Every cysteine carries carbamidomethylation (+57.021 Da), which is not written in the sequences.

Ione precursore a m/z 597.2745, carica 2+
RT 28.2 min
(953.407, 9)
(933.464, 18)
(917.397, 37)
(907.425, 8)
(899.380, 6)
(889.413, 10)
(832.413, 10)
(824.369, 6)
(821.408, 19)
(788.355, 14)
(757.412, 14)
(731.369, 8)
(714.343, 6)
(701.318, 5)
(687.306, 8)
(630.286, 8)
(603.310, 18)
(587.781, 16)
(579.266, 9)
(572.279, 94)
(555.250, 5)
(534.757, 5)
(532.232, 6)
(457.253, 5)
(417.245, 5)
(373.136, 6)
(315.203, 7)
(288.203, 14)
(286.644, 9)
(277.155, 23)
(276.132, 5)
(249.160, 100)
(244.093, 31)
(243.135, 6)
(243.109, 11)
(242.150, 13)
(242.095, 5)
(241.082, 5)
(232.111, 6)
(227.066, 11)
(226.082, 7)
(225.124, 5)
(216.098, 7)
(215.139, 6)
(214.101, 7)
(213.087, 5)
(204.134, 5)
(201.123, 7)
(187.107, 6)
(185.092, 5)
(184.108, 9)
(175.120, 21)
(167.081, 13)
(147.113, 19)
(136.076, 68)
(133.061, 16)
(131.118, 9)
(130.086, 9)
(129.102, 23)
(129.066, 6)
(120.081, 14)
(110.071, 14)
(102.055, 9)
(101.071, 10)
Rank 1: DQEPTTDM(ox)LK
Conf.: high, 90%
Other possibilities: none
Mods: oxidation on M8; Theoretical neutral mass: 1192.5282 Da; Intensity explained: 18%; Cleavages seen: 3 of 9; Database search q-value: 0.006; Organism: Homo sapiens; Observed mass: 1192.534 Da; Residues whose order the peaks leave open: D1-Q2, P4-L9
Assignments: y1 +K 147.113; y7 821.408; b2 +DQ 244.093; b3 +E 373.136; y1-H2O 129.102; y1-NH3 130.086; y7-CH4SO 757.412; b2-H2O 226.082; b2-NH3 227.066; a2 216.098; imm(Q) 101.071; imm(E) 102.055

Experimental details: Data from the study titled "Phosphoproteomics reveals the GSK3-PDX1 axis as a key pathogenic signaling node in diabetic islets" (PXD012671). Organisms in this study: Homo sapiens and Mus musculus. The sample: material: pancreatic islets. Digestion was done with trypsin. Instrument used: Q Exactive. Fragmentation used: HCD.